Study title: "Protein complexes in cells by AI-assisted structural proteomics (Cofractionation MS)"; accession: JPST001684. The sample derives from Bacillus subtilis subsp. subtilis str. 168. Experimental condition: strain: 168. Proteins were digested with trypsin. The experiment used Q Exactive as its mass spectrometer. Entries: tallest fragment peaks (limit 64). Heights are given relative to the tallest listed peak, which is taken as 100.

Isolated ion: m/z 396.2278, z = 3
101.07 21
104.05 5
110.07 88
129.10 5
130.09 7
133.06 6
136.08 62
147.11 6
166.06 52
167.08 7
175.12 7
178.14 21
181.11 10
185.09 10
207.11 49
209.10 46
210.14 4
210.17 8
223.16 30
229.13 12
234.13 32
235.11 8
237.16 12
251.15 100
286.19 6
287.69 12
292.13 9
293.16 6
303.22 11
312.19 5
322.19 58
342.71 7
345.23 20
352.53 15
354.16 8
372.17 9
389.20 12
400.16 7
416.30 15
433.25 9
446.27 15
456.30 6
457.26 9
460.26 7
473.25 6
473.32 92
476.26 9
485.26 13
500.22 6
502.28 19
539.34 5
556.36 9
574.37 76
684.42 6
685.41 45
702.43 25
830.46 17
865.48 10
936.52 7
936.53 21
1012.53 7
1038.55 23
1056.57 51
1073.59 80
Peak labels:
ion	m/z
y1 +K	147.11
y2 +R	303.22
y3 +L	416.30
y4 +G	473.32
y4^2	237.16
y5 +T	574.37
y5^2	287.69
y6 +Q	702.43
y7^2 +Y	433.25
y8 +A	936.52
y9 +H	1073.59
b2 +LH	251.15
b3 +A	322.19
b4 +Y	485.26
y1-H2O	129.10
y1-NH3	130.09
y2-NH3	286.19
y4-NH3	456.30
y5-H2O	556.36
y6-H2O	684.42
y6-NH3	685.41
y6-H2O^2	342.71
y8-NH3^2	460.26
y9-NH3	1056.57
b4-H2O^2	234.13
a2	223.16
a4	457.26
HA-CO internal	181.11
AY-CO internal	207.11
HA internal	209.10
AY internal	235.11
YQ internal	292.13
HAY internal	372.17
Imm-Q	101.07
Imm-H	110.07
Imm-Y	136.08
Sequences that fit:
* LHAYQTGLRK - 0.99
Modifications: none | Chemical formula: C53H87N17O14 | Monoisotopic mass: 1185.6618 Da | Precursor error: -0.2 ppm | Intensity explained: 75% | Cleavages seen: 9 of 9 | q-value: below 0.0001 | From protein: 6-phosphogluconate dehydrogenase, NAD(+)-dependent, decarboxylating (gntZ, P12013) | Organism: Bacillus subtilis | Order taken from the database: none